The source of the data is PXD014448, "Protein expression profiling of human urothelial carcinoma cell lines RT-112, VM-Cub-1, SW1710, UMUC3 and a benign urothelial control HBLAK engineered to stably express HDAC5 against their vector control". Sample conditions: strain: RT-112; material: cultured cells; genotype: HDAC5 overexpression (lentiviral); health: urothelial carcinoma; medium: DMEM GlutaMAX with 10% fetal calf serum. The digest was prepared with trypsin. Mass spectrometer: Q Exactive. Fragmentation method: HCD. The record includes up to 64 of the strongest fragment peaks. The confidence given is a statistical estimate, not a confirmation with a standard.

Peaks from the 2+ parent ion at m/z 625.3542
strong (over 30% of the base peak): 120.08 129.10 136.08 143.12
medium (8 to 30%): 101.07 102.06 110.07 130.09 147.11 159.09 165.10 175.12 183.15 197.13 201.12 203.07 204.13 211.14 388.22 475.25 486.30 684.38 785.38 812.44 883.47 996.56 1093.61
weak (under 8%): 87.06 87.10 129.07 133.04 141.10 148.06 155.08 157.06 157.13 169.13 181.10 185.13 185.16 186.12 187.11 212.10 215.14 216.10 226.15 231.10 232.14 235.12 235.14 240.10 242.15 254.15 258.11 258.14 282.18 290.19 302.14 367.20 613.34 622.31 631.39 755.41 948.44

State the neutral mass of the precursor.
The expression (m/z − 1.00728) × 2 evaluates to 1248.694 Da.

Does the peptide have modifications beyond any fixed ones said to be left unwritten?
Yes, the peptide carries carbamidomethylation on the N-terminus.

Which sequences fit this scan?
[Carbamidomethyl]-VPLAGAAGGPGIGR
Estimated confidence: high

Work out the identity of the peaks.
129.10 (a1), 175.12 (y1), 212.10 (int. GGP), 226.15 (a2), 232.14 (y2), 242.15 (int. LAG), 254.15 (b2), 282.18 (int. PLA), 613.34 (y7), 684.38 (y8), 755.41 (y9), 812.44 (y10), 883.47 (y11), 996.56 (y12), 1093.61 (y13)

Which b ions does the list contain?
b2.

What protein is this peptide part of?
Small nuclear ribonucleoprotein-associated proteins B and B' (SNRPB, P14678), residues 95 to 108.

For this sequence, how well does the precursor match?
m/z (calc) = 625.3542; error = 0.0 ppm.

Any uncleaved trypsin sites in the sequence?
The peptide contains none.